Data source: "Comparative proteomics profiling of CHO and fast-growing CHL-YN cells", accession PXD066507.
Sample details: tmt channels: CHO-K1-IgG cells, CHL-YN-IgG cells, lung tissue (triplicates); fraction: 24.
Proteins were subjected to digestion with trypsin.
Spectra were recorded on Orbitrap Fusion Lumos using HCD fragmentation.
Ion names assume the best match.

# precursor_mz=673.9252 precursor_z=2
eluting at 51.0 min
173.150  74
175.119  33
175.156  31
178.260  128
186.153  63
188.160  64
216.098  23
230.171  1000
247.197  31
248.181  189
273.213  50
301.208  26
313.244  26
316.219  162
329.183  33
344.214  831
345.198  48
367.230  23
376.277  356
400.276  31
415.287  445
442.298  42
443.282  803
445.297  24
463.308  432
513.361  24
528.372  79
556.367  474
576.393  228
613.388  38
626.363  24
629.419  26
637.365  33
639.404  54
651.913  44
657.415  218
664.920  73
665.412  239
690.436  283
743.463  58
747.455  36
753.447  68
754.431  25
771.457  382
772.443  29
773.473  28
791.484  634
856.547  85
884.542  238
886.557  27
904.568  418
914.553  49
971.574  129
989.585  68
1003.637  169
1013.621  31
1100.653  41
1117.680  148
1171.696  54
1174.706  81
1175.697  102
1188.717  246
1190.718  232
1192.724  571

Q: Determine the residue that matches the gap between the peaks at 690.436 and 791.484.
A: Observed 101.048, residue mass 101.048, matched to threonine (T).

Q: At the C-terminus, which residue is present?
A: Lysine, symbol K.

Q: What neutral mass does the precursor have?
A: M = (m/z − 1.00728) × 2 = 1345.836 Da.

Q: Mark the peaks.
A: 376.277 y1, 463.308 y2, 576.393 y3, 690.436 y4, 791.484 y5, 904.568 y6, 1003.637 y7, 344.214 b1, 443.282 b2, 556.367 b3, 657.415 b4, 771.457 b5, 884.542 b6, 971.574 b7, 445.297 y2-H2O, 773.473 y5-H2O, 886.557 y6-H2O, 639.404 b4-H2O, 753.447 b5-H2O, 754.431 b5-NH3, 316.219 a1, 415.287 a2, 528.372 a3, 629.419 a4, 743.463 a5, 856.547 a6, 664.920 parent-H2O 2+, 665.412 parent-NH3 2+, 216.098 internal-TN, 329.183 internal-ITN, 230.171 tag ion

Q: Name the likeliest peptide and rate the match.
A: (tmt)-NVITNLSK(tmt), secure, 99%

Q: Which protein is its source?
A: DNA topoisomerase 1 (TOP1, Q07050), residues 294 to 301; it is shared, with other genes numbering 3.